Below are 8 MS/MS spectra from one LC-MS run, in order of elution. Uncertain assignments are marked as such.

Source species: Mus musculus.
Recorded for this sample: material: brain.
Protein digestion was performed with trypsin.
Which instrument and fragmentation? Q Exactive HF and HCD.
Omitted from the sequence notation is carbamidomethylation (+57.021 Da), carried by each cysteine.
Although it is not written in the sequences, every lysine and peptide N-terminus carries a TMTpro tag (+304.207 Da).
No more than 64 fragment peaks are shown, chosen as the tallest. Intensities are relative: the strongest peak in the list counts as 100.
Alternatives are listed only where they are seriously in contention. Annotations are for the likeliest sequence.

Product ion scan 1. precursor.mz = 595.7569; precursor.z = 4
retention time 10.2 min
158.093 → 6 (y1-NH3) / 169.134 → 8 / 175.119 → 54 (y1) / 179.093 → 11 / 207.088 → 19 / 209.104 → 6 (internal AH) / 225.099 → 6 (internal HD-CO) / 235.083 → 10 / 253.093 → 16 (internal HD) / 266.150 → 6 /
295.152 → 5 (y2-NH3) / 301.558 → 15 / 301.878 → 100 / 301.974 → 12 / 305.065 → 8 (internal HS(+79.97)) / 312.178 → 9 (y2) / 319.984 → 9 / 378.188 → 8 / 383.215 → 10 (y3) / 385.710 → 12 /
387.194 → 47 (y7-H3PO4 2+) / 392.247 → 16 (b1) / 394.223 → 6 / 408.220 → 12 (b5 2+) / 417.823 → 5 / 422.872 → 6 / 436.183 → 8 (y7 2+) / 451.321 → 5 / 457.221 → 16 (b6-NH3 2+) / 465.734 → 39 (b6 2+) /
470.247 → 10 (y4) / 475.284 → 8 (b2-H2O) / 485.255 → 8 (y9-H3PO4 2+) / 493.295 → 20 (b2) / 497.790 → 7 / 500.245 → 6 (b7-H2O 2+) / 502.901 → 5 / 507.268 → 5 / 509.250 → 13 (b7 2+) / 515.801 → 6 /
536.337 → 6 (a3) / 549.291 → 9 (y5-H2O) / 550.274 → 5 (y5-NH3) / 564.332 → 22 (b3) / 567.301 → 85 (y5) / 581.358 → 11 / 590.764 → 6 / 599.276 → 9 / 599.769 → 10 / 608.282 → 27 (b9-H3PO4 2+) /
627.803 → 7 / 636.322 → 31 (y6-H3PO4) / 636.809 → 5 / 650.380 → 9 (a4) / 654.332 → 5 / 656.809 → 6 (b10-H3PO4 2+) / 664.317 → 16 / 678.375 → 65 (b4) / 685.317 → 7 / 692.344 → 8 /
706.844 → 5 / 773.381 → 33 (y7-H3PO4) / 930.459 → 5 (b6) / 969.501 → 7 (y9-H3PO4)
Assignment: STANHDSES(+79.97)PVHS(+79.97)PSAHR
Certainty: 0.90
Next best: STANHDS(+79.97)ESPVHS(+79.97)PSAHR 0.05
PTMs: phosphorylation on S9 and phosphorylation on S13; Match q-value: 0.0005; Neutral mass: 2378.998 Da

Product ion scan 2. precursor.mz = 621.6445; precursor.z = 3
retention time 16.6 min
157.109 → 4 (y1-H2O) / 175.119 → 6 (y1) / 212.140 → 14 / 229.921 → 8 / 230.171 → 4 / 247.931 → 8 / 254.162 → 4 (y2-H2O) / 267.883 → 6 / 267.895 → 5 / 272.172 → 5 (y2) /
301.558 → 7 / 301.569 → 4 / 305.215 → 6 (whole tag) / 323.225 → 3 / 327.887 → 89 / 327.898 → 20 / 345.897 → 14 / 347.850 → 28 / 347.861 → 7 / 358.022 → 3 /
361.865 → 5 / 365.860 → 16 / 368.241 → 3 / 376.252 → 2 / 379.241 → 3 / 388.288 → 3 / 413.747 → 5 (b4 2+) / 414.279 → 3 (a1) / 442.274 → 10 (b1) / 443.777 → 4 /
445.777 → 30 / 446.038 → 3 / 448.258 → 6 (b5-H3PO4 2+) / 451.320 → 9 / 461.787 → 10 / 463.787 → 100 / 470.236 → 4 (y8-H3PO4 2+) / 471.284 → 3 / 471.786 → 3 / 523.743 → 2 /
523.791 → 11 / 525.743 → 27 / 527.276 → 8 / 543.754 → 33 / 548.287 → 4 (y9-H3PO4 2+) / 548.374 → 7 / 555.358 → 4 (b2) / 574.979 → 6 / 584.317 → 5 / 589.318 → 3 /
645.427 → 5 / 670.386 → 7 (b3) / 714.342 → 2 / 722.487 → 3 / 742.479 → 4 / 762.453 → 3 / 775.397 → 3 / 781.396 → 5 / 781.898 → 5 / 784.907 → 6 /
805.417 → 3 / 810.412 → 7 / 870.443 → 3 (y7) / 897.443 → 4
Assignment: HLDRS(+79.97)PESERPR
Certainty: 0.90
Next best: none found
PTMs: phosphorylation on S5; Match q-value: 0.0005; Neutral mass: 1861.912 Da

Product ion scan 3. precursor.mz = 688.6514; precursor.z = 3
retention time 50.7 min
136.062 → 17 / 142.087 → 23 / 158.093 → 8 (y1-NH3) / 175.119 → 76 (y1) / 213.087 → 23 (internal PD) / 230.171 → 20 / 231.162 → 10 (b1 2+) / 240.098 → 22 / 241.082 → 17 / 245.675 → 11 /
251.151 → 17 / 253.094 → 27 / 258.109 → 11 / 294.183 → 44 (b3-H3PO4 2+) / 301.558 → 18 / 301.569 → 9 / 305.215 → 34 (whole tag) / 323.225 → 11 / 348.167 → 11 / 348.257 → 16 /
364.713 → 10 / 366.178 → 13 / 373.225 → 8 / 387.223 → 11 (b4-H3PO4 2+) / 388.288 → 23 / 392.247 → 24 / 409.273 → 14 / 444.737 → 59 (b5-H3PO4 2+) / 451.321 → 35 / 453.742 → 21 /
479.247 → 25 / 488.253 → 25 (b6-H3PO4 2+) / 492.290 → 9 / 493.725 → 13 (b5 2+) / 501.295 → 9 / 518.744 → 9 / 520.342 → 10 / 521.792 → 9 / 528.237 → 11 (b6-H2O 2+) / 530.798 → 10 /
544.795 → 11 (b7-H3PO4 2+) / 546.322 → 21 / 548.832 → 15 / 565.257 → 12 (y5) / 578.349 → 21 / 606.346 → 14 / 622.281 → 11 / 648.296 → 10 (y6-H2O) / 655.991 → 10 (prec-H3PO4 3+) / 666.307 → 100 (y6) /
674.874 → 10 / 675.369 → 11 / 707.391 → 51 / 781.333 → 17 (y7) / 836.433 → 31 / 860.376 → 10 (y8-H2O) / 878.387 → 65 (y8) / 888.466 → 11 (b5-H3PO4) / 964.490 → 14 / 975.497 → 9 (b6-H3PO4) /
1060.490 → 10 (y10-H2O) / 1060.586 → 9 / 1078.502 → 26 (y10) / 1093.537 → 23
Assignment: RGS(+79.97)WDSLPDTSSTDR
Certainty: 0.99
Next best: none found
PTMs: phosphorylation on S3; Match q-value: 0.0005; Neutral mass: 2062.932 Da

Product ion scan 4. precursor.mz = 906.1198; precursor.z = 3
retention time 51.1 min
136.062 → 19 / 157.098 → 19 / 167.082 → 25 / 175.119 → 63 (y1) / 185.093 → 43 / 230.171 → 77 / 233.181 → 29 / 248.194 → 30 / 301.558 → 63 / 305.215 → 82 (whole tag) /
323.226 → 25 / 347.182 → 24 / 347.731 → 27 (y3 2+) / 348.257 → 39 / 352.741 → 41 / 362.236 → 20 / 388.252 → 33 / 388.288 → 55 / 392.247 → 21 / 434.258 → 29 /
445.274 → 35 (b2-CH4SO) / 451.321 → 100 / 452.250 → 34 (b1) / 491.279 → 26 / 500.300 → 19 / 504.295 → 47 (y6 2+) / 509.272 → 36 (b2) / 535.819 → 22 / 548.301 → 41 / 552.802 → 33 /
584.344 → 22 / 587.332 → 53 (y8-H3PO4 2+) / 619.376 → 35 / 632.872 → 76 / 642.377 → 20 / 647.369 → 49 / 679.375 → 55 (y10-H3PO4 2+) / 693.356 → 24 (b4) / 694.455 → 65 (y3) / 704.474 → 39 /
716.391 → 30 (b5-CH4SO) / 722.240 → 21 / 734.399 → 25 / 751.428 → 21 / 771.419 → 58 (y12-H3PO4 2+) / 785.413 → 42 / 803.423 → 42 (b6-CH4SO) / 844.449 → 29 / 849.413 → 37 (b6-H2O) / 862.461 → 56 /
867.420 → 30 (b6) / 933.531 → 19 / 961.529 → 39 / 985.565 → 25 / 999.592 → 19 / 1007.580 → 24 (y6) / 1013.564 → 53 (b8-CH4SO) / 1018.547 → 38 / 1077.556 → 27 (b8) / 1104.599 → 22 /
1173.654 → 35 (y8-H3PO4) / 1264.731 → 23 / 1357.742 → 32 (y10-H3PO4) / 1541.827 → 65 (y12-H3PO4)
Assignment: M(+15.99)GPSSSPIPSPSPS(+79.97)PTDSKR
Certainty: 0.95
Next best: none found
PTMs: oxidation on M1 and phosphorylation on S14; Neutral mass: 2715.338 Da

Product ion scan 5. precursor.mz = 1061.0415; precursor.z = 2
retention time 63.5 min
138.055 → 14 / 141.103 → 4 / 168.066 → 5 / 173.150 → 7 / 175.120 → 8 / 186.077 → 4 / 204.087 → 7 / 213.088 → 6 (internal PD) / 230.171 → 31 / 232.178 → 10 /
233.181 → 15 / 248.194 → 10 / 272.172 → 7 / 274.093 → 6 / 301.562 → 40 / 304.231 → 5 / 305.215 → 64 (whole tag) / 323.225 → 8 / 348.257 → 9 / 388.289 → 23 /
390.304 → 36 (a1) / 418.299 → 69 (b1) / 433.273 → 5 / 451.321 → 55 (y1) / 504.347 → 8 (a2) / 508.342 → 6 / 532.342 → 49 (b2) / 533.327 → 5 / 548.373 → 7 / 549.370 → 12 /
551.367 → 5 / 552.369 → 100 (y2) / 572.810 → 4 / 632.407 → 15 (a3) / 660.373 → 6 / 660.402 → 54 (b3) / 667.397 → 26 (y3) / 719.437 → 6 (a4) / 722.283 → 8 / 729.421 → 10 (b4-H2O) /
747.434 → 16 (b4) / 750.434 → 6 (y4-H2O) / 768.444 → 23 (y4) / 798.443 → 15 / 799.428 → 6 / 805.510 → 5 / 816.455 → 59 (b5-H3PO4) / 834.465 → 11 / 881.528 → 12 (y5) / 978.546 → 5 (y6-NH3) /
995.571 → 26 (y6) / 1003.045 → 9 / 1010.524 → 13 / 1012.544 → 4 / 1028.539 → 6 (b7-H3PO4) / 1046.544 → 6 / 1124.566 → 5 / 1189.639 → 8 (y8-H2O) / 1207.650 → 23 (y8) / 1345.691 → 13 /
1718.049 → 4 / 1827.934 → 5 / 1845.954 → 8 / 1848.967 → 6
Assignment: LNQSS(+79.97)PDNLTDTK
Certainty: 0.99
Next best: none found
PTMs: phosphorylation on S5; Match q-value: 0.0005; Neutral mass: 2120.068 Da

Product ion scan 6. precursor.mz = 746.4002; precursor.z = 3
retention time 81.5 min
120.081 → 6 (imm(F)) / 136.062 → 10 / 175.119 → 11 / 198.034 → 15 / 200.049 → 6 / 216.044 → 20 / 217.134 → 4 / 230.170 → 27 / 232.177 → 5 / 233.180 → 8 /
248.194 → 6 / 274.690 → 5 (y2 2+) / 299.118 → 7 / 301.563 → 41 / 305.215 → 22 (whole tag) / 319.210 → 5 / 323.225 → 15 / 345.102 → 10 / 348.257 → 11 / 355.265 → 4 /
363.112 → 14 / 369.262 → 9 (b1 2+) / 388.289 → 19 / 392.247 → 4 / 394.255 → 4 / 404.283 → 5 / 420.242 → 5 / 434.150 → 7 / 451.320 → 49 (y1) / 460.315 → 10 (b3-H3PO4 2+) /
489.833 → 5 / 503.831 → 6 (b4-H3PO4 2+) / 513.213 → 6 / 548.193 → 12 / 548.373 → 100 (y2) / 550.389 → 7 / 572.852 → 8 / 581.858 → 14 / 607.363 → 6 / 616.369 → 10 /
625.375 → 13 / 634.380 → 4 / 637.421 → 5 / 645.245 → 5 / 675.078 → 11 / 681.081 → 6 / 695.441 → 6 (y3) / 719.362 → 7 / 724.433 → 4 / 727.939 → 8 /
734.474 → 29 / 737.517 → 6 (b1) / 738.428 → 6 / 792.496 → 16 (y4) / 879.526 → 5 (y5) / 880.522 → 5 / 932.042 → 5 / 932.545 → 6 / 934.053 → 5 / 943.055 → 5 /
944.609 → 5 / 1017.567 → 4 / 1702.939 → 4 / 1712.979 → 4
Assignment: KIS(+79.97)SSS(+79.97)SPFPK
Certainty: 0.40
Next best: KIS(+79.97)SS(+79.97)SSPFPK 0.35; KIS(+79.97)SSSS(+79.97)PFPK 0.10
Neutral mass: 2236.179 Da

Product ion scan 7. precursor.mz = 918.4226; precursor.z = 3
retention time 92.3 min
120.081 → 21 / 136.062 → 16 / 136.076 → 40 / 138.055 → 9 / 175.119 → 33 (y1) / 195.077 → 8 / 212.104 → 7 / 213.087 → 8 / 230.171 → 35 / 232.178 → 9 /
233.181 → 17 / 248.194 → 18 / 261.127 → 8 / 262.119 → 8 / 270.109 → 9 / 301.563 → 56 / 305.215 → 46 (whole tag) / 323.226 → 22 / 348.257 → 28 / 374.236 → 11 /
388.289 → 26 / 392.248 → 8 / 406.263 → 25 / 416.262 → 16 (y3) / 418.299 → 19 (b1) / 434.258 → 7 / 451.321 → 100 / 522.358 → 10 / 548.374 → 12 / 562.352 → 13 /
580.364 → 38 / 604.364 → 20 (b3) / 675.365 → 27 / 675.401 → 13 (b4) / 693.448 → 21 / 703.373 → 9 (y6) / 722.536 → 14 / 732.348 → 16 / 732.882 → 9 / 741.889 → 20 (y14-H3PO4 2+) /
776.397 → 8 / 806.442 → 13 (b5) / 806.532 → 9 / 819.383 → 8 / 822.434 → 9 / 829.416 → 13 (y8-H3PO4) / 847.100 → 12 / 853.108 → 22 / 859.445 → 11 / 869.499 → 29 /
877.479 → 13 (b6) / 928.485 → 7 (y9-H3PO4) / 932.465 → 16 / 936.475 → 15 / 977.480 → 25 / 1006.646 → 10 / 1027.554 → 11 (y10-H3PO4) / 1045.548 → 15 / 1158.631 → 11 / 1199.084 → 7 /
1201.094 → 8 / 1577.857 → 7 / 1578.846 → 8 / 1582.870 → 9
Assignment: LADAMAES(+79.97)PSRDVVGS(+79.97)GTELQR
Certainty: 0.95
Next best: none found
PTMs: phosphorylation on S8 and phosphorylation on S16; Neutral mass: 2752.246 Da

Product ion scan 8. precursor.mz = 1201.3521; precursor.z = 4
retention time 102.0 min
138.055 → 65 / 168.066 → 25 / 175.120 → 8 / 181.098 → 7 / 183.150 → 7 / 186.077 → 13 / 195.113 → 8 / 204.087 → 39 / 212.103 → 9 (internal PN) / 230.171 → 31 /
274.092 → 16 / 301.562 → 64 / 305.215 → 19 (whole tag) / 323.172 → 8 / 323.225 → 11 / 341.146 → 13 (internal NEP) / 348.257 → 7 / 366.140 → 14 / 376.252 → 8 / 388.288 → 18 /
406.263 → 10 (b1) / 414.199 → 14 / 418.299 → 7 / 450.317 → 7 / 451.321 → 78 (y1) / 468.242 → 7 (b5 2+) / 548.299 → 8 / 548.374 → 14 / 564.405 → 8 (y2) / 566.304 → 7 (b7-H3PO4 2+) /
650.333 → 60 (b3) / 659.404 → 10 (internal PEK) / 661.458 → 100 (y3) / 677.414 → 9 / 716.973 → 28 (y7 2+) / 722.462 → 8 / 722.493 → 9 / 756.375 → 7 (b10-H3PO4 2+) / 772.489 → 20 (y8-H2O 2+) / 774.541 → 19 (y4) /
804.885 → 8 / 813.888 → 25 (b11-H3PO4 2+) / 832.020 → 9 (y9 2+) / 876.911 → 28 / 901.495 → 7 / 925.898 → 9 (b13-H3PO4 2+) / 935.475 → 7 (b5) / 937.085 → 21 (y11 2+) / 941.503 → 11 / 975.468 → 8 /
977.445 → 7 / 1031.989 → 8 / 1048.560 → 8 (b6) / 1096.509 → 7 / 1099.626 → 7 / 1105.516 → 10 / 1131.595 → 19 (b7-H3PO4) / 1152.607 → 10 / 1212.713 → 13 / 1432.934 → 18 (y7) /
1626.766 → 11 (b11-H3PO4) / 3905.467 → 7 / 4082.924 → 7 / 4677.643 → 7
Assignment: TEDERIT(+79.97)NHEDGS(+79.97)PVNEPNETTPLTEPEKLPLK
Certainty: 0.70
Next best: TEDERIT(+79.97)NHEDGSPVNEPNETT(+79.97)PLTEPEKLPLK 0.20; anything else 0.10
Neutral mass: 4801.379 Da